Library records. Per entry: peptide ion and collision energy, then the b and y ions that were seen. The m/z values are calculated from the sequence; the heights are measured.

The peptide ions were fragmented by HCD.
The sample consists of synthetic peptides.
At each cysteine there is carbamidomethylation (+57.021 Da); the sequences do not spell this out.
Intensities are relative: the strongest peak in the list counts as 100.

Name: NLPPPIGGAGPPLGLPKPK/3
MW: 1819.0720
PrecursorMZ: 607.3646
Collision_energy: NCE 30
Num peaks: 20
147.113 4 y1
228.134 2 b2
244.166 13 y2
325.187 18 b3
372.261 1 y3
422.240 3 b4
425.281 2 y8++
469.313 8 y4
473.808 7 y9++
594.859 4 y13++
639.419 9 y6
699.927 10 y15++
748.453 100 y16++
752.503 2 y7
817.457 2 b9
849.556 8 y8
874.478 10 b10
946.608 2 y9
971.531 2 b11
1188.710 2 y13

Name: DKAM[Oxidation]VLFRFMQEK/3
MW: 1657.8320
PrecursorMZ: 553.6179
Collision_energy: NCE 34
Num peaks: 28
147.113 87 y1
244.129 43 b2
268.131 1 y4++
276.155 25 y2
315.166 24 b3
404.214 7 y3
411.215 2 b7++
419.716 2 y6++
462.202 6 b4
489.266 7 b8++
493.250 8 y7++
535.254 8 y4
549.792 22 y8++
561.270 8 b5
562.800 7 b9++
599.326 29 y9++
628.320 8 b10++
672.844 31 y10++
674.354 6 b6
682.323 9 y5
692.349 4 b11++
708.362 100 y11++
756.871 6 b12++
821.423 3 b7
838.424 4 y6
985.492 9 y7
1098.576 9 y8
1197.645 4 y9

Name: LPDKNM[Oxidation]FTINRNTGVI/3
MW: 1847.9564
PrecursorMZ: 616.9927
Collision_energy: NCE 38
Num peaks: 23
132.102 100 y1
211.144 13 b2
231.170 14 y2
326.171 10 b3
358.176 6 b6++
454.266 9 b4
568.309 6 b5
659.383 6 y6
673.848 2 b11++
698.356 3 y12++
715.344 2 b6
730.869 6 b12++
762.404 4 y13++
773.426 33 y7
781.393 2 b13++
809.904 10 b14++
859.438 2 b15++
868.443 3 y15++
886.510 25 y8
963.460 3 b8
987.558 19 y9
1134.627 9 y10
1395.705 2 y12

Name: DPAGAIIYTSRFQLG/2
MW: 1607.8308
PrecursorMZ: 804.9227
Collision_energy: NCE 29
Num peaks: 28
189.123 6 y2
213.087 17 b2
284.124 22 b3
317.182 2 y3
341.146 30 b4
412.183 100 b5
464.250 2 y4
525.267 70 b6
573.301 4 b11++
620.352 7 y5
638.351 29 b7
646.835 2 b12++
707.383 13 y6
710.865 10 b13++
747.409 3 y14++
767.407 5 b14++
801.414 7 b8
808.431 30 y7
902.462 3 b9
971.495 72 y8
1084.579 78 y9
1145.595 6 b11
1197.663 38 y10
1268.700 9 y11
1292.663 3 b12
1325.721 16 y12
1396.758 3 y13
1420.722 2 b13

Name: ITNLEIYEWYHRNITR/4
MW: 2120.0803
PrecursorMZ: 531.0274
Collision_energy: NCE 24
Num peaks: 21
175.119 6 y1
215.139 40 b2
329.182 10 b3
330.201 3 y5++
398.730 6 y6++
442.266 4 b4
479.906 9 y10+++
480.262 15 y7++
517.600 9 y11+++
560.615 7 y12+++
571.309 16 b5
573.302 33 y8++
598.309 21 y13+++
636.323 71 y14+++
637.823 31 y9++
670.006 100 y15+++
684.393 8 b6
719.355 66 y10++
775.897 53 y11++
840.418 74 y12++
896.960 22 y13++

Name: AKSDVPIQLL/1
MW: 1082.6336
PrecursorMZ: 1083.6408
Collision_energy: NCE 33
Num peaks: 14
132.102 16 y1
200.139 16 b2
245.186 2 y2
287.171 4 b3
373.245 26 y3
402.198 31 b4
486.329 3 y4
501.267 54 b5
583.381 100 y5
598.320 11 b6
682.450 10 y6
711.404 22 b7
839.462 24 b8
952.546 21 b9

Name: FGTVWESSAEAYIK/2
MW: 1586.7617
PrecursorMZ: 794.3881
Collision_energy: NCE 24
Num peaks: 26
147.113 9 y1
205.097 4 b2
260.197 8 y2
306.145 21 b3
405.213 12 b4
423.260 6 y3
494.297 5 y4
591.293 8 b5
592.285 10 y10++
623.340 5 y5
641.819 3 y11++
692.343 5 y12++
694.377 9 y6
720.335 5 b6
781.409 13 y7
807.367 3 b7
868.441 39 y8
965.436 2 b9
997.484 48 y9
1094.479 3 b10
1165.516 2 b11
1183.563 100 y10
1282.631 11 y11
1328.579 2 b12
1383.679 2 y12
1441.663 2 b13

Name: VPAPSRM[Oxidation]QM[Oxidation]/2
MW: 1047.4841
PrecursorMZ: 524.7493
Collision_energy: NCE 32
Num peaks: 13
166.053 7 y1
197.128 41 b2
268.166 17 b3
391.170 100 y6++
426.689 15 y7++
442.226 1 b8++
475.215 74 y8++
597.248 2 y4
684.280 10 y5
781.333 100 y6
852.370 37 y7
883.445 2 b8
949.423 15 y8

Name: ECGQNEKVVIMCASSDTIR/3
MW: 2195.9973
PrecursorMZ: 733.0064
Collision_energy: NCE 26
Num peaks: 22
175.119 15 y1
290.081 17 b2
389.251 14 y3
455.208 20 y8++
473.208 17 b8++
504.278 5 y4
520.729 21 y9++
522.743 18 b9++
579.285 12 b10++
591.310 24 y5
678.342 86 y6
718.246 6 b6
724.820 56 b12++
749.379 90 y7
861.929 6 y15++
909.409 100 y8
945.409 14 b8
954.469 17 y17++
1040.450 64 y9
1044.478 27 b9
1153.534 17 y10
1157.562 7 b10

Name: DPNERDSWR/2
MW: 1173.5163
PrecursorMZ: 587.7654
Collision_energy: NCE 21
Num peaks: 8
175.119 1 y1
360.183 1 y5++
448.230 3 y3
481.726 2 y7++
530.252 100 y8++
612.274 1 b5
727.301 2 b6
1000.412 1 b8

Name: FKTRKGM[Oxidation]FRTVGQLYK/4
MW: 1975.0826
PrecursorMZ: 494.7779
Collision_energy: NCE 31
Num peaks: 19
147.113 35 y1
276.171 6 b2
310.176 15 y2
331.211 2 b5++
423.260 3 y3
475.931 5 b12+++
481.931 8 y12+++
518.617 28 b13+++
533.964 2 y13+++
551.319 2 y4
556.312 8 b14+++
556.317 8 y9++
567.647 100 y14+++
608.340 4 y5
610.345 65 y15+++
713.393 6 b12++
722.392 3 y12++
777.422 36 b13++
833.964 17 b14++

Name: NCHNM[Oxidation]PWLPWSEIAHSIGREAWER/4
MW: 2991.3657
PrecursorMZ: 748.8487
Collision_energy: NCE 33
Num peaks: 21
175.119 13 y1
337.113 4 b5++
385.639 2 b6++
412.140 2 b3
478.679 11 b7++
526.183 5 b4
535.221 7 b8++
552.283 2 y9++
561.278 3 y4
620.813 4 y10++
641.987 18 y16+++
656.331 9 y11++
673.218 17 b5
712.873 10 y12++
777.395 8 y13++
820.911 43 y14++
913.950 24 y15++
956.350 7 b7
962.477 100 y16++
1019.019 7 y17++
1069.434 8 b8

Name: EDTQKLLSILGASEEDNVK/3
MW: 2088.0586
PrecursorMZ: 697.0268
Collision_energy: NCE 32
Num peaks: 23
147.113 8 y1
245.077 3 b2
246.181 3 y2
346.124 3 b3
360.224 10 y3
410.688 3 y7++
458.243 1 b8++
474.183 2 b4
475.251 9 y4
514.785 2 b9++
531.259 7 y10++
602.278 3 b5
604.294 18 y5
715.362 10 b6
733.336 18 y6
820.368 44 y7
828.446 9 b7
891.405 23 y8
915.478 26 b8
948.427 100 y9
1028.562 18 b9
1061.511 18 y10
1261.627 1 y12

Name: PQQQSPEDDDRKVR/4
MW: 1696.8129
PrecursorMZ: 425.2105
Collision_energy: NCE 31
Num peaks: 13
175.119 5 y1
226.119 11 b2
279.695 6 y4++
337.209 20 y5++
354.177 13 b3
377.191 16 y9+++
394.722 12 y6++
452.236 16 y7++
482.236 19 b4
516.757 19 y8++
565.283 100 y9++
569.268 3 b5
608.799 6 y10++